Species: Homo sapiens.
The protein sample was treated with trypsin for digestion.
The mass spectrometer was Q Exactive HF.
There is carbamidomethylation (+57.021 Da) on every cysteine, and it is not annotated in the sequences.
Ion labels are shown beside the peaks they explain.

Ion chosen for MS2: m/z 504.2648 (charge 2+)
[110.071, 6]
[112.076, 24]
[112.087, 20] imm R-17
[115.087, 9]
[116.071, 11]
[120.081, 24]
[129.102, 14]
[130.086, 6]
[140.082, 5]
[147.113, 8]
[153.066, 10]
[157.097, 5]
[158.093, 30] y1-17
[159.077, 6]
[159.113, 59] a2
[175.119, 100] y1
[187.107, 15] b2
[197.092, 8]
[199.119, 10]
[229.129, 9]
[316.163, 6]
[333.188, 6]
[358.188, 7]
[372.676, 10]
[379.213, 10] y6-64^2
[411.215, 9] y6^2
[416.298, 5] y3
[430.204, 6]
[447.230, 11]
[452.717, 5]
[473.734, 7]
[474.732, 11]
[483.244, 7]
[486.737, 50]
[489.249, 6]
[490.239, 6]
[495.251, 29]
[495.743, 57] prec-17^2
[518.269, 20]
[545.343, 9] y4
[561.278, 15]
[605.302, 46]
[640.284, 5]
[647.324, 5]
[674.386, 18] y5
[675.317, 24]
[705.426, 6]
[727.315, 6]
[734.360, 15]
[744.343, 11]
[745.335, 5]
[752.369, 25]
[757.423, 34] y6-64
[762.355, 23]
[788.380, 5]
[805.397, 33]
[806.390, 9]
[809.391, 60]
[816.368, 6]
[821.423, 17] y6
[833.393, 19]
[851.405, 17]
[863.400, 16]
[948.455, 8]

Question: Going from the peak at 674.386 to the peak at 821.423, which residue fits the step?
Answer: Spacing 147.037 -> methionine (M) with oxidation, residue mass 147.035.

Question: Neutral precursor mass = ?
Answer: The calculation (m/z − 1.00728) × 2 returns 1006.515 Da.

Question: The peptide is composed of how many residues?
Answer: Length: 8 residues.

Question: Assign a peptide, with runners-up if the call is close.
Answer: {"SVM[Oxidation]EELKR": "firm, 99%"}

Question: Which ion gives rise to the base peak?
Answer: The peak at m/z 175.119 is y1: the last residue (R), charge 1+.

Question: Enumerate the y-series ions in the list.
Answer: y1, y3, y4, y5 and y6.

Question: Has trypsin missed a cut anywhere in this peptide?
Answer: The enzyme failed to cut after K7, giving a count of 1.

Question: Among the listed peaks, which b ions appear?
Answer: b2.